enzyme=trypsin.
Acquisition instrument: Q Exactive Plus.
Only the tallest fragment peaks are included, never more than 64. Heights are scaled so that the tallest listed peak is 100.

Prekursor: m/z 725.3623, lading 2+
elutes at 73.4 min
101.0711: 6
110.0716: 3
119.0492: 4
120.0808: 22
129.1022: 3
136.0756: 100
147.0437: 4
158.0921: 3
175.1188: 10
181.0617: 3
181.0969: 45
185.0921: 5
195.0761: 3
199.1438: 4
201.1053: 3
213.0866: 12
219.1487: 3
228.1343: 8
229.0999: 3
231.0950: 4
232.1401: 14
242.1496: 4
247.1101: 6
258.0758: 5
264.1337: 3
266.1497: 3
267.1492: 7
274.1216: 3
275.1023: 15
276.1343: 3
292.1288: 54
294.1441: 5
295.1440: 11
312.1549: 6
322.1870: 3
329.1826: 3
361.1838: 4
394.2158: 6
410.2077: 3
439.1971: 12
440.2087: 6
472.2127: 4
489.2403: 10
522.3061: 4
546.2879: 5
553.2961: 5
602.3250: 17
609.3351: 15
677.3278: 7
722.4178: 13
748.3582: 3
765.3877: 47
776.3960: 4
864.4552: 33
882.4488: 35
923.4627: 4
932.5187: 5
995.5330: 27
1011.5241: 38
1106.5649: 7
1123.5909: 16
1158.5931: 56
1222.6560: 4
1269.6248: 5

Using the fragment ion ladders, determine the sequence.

Precursor record: m/z 725.3623 | charge 2+ | neutral mass 1448.710 Da.

y series (read from the C-terminus; start 19.018, water plus a proton):
y1 175.1188: +156.1010 = R
y2 232.1401: +57.0213 = G
y3 361.1838: +129.0437 = E
y4 489.2403: +128.0565 = Q
y5 602.3250: +113.0847 = L/I
y6 765.3877: +163.0627 = Y
y7 864.4552: +99.0675 = V
y8 1011.5241: +147.0689 = F
y9 1158.5931: +147.0690 = F
The gap from the last y ion to the whole peptide (MH+) is 291.12, which corresponds to a gap consistent with Q + Y

In the b series, reading runs from the N-terminus and begins at a proton (1.007):
b2 292.1288: +291.1215 = a gap consistent with Q + Y
b3 439.1971: +147.0683 = F

That gives <291.1215>FFVYLQEGR; these steps do not settle the rest. Read L as L or I.

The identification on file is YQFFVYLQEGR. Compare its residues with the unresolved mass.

Gap 291.1215 -> YQ (291.122)
Calculated mass 1448.709 Da; observed 1448.710 Da.

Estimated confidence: high, 99%
Fragment matches: y1 175.12 | y2 232.14 | y3 361.18 | y4 489.24 | y5 602.33 | y6 765.39 | y7 864.46 | y8 1011.52 | y9 1158.59 | b2 292.13 | b3 439.20 | y1-NH3 158.09 | y4-NH3 472.21 | y6-NH3 748.36 | y10-NH3 1269.62 | b2-H2O 274.12 | b2-NH3 275.10 | a2 264.13 | internal-LQ 242.15 | internal-FF-CO 267.15 | internal-QF 276.13 | internal-FF 295.14 | internal-FVY 410.21 | Q immonium 101.07 | F immonium 120.08 | Y immonium 136.08